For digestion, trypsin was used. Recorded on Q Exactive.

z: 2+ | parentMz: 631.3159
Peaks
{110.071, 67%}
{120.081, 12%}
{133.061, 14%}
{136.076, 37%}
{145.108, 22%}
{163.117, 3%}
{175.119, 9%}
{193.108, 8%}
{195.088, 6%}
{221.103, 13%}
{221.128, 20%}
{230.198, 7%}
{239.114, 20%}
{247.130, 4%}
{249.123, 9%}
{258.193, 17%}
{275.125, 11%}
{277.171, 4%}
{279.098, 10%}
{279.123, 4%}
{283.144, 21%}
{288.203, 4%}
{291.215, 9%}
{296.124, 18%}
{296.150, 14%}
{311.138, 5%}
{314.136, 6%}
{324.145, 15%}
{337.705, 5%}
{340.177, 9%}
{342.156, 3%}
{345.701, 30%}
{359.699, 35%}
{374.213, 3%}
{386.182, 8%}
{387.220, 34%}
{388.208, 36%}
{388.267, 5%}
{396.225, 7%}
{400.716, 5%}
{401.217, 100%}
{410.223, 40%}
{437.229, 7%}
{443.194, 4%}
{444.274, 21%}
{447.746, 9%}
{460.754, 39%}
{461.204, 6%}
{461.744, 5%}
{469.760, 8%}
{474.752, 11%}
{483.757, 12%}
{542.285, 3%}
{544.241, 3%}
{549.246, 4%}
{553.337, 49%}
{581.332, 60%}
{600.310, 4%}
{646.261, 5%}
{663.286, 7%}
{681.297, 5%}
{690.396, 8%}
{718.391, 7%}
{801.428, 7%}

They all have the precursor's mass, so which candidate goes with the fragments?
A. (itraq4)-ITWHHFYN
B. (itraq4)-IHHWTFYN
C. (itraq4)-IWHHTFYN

Answer: C
Matched fragment ions of the b and y series: 6 for A, 9 for B and 12 for C.

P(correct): 99%
Peaks accounted for: y1 at 133.061, y2 at 296.124, y3 at 443.194, y4 at 544.241, y5 at 681.297, b1 at 258.193, b2 at 444.274, b3 at 581.332, b4 at 718.391, b4^2 at 359.699, b5^2 at 410.223, b6^2 at 483.757, y2-NH3 at 279.098, y5-H2O at 663.286, b5-H2O at 801.428, b5-H2O^2 at 401.217, b6-H2O^2 at 474.752, a1 at 230.198, a3 at 553.337, a4 at 690.396, HT-H2O internal at 221.103, TF-CO internal at 221.128, HT internal at 239.114, HH-CO internal at 247.130, TF internal at 249.123, HH internal at 275.125, FY-CO internal at 283.144, WH-CO internal at 296.150, FY internal at 311.138, WH internal at 324.145, HTF internal at 386.182, WHH internal at 461.204, HTFY internal at 549.246, Imm-H at 110.071, Imm-F at 120.081, Imm-Y at 136.076, tag ion at 145.108